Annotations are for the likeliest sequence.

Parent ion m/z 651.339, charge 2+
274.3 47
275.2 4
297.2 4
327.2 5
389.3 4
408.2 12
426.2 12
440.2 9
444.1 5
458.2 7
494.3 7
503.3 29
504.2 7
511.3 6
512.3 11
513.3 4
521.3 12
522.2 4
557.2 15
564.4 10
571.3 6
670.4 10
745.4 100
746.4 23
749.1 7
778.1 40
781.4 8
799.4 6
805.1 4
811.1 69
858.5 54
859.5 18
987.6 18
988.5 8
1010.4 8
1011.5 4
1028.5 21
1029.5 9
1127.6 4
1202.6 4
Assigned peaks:
mz,ion
274.3,y2 +VR
389.3,y3 +D
503.3,y4 +N
745.4,y6 +IE
858.5,y7 +L
987.6,y8 +E
494.3,y8^2
1202.6,y11 +GGT
444.1,b5
557.2,b6 +L
670.4,b7 +I
799.4,b8 +E
1028.5,b10 +ND
564.4,y10-H2O^2
297.2,b4-H2O
426.2,b5-H2O
781.4,b8-H2O
1010.4,b10-H2O
504.2,y4+i
746.4,y6+i
859.5,y7+i
988.5,y8+i
1029.5,b10+i
Ranking:
1. VGGTELIENDVR 0.99
PTMs: none; Cleavages seen: 8 of 11; Source protein: Fis family transcriptional regulator (B9G79_04180, A0A1Z3N5Q4); Residues: 268-279

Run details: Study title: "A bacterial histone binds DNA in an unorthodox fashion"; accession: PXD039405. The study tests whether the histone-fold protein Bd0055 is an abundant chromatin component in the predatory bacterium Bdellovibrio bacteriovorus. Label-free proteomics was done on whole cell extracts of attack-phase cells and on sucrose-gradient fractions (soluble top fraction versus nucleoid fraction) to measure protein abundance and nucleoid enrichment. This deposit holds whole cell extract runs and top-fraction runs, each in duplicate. Sample details: organism: Bdellovibrio bacteriovorus; material: cells; extract: sucrose gradient top fraction (soluble cytosolic proteins); method: LTQ Orbitrap Velos, CID, 120 min stepped gradient. The sample was digested using trypsin. The data were collected using CID fragmentation. Expect fragment mass errors of up to 0.5 m/z.